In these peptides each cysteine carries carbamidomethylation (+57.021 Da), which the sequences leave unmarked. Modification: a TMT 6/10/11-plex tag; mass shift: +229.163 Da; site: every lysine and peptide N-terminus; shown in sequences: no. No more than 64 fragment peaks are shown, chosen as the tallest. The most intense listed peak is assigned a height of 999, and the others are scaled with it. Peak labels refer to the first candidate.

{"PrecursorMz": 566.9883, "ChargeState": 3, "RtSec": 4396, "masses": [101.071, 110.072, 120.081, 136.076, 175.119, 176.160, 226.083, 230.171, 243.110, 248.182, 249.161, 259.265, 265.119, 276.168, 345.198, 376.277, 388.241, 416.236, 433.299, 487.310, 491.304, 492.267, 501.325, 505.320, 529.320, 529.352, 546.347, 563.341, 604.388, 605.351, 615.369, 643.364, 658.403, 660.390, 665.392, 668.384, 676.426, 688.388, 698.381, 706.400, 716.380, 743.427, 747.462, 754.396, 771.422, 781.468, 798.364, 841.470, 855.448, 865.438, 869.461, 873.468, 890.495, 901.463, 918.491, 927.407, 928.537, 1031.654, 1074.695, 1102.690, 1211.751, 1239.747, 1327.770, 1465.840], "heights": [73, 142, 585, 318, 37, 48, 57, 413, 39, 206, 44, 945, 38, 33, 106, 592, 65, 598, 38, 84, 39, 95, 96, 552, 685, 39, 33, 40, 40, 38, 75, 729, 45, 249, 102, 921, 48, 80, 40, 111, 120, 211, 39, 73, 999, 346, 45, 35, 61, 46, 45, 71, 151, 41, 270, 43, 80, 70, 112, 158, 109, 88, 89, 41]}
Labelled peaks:
m/z 771.422: b5
m/z 668.384: y3
m/z 643.364: b4
m/z 529.320: b3
m/z 416.236: b2
m/z 376.277: y1
m/z 120.081: imm F
m/z 505.320: y2
m/z 230.171: whole tag
m/z 781.468: y4
m/z 136.076: imm Y
m/z 918.491: b6
m/z 743.427: a5
m/z 890.495: a6
m/z 345.198: b1
m/z 501.325: a3
m/z 487.310: y2-H2O
m/z 928.537: y5
m/z 615.369: a4
m/z 754.396: b5-NH3
m/z 101.071: imm Q
m/z 388.241: a2
m/z 901.463: b6-NH3
m/z 243.110: int NQ
First choice: DALNQFLYEK - confident
Modifications: only the fixed ones
Formula: C73[13C]8H125N15[15N]2O22
Intensity explained: 68%
Bond coverage: 9 of 9
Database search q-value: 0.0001
Precursor neutral mass: 1697.943 Da
Order not shown by the fragments: none

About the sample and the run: Source organism: Bacillus subtilis PY79. Conditions of this sample: strain: PY79; material: mature spores; extract: high pH reversed-phase peptide fraction; fraction: 4. Digestion enzyme: trypsin. Mass spectrometer: Orbitrap Fusion.